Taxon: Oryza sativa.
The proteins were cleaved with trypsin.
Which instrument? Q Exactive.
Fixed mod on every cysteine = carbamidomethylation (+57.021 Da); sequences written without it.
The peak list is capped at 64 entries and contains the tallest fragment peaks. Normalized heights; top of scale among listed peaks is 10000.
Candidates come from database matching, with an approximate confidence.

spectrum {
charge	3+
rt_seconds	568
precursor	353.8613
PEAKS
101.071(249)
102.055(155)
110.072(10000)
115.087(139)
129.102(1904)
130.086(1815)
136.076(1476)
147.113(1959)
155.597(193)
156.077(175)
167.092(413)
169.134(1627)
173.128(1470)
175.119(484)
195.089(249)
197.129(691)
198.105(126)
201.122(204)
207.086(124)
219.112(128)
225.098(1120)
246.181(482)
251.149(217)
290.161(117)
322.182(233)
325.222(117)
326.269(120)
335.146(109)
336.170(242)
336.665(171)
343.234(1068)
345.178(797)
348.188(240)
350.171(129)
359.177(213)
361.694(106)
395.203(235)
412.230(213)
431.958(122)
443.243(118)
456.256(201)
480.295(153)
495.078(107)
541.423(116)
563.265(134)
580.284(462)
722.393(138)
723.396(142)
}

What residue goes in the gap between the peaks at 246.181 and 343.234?
That is a gap of 97.053, so it matches proline (P) (residue mass 97.053).

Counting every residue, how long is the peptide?
Length: 10 residues.

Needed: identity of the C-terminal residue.
Lysine, symbol K.

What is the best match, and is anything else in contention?
HSLGQGHPVK
Estimated confidence: near certain

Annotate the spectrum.
147.113: y1, 246.181: y2, 343.234: y3, 480.295: y4, 722.393: y7, 225.098: b2, 395.203: b4, 198.105: b4++, 580.284: b6, 359.177: b7++, 129.102: y1-H2O, 130.086: y1-NH3, 325.222: y3-H2O, 207.086: b2-H2O, 350.171: b7-H2O++, 348.188: parent-NH3+++, 167.092: int GH-CO, 169.134: int PV-CO, 173.128: int SL-CO, 195.089: int GH, 197.129: int PV, 201.122: int SL, 101.071: immonium Q, 110.072: immonium H

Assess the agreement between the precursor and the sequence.
Using the theoretical m/z of 353.8613, one obtains an error of -0.1 ppm.

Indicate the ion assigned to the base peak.
For m/z 110.072, the assignment is immonium H: the immonium ion of histidine.

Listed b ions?
b2, b4, b6 and b7.